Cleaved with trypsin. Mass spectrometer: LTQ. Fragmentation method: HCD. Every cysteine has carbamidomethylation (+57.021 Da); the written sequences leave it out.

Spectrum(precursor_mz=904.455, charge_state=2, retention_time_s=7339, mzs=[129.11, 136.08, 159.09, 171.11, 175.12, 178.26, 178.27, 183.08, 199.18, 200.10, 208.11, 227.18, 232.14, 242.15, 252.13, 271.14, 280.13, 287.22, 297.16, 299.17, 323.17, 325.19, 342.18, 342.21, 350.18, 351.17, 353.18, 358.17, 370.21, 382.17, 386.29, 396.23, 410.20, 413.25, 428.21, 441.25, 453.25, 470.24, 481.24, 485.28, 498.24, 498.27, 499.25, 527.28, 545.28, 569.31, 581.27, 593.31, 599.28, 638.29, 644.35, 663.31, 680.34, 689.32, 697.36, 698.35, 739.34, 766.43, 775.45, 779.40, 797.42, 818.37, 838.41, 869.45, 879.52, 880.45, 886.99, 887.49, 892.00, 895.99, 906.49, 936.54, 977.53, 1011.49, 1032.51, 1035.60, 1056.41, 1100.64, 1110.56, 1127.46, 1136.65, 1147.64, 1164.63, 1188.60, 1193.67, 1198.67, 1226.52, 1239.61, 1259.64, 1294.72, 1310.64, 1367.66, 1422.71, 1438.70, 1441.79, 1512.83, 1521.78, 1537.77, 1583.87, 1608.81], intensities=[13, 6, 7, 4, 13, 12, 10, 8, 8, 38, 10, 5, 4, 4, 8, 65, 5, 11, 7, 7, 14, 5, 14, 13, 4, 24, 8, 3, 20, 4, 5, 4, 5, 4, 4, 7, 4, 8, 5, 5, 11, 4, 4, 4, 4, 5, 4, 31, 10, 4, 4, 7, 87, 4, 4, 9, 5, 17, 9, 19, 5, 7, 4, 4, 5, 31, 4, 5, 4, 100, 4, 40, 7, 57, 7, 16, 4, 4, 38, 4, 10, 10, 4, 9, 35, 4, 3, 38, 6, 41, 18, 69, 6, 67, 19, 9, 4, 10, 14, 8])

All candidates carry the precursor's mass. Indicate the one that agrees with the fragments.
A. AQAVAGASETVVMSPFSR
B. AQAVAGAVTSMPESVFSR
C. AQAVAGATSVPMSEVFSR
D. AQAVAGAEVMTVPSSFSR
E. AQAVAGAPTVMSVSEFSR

D: AQAVAGAEVMTVPSSFSR.

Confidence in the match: 98%
Assigned peaks:
* 171.11 = int. AV
* 175.12 = y1
* 183.08 = b2-NH3
* 200.10 = b2
* 242.15 = int. AVA
* 271.14 = b3
* 299.17 = int. QAV
* 342.21 = a4
* 353.18 = b4-NH3
* 370.21 = b4
* 413.25 = a5
* 441.25 = b5
* 481.24 = b6-NH3
* 498.27 = b6
* 569.31 = b7
* 663.31 = y6-NH3
* 680.34 = y6
* 698.35 = b8
* 779.40 = y7
* 797.42 = b9
* 880.45 = y8
* 1011.49 = y9
* 1110.56 = y10
* 1239.61 = y11
* 1310.64 = y12
* 1367.66 = y13
* 1438.70 = y14
* 1537.77 = y15
* 1608.81 = y16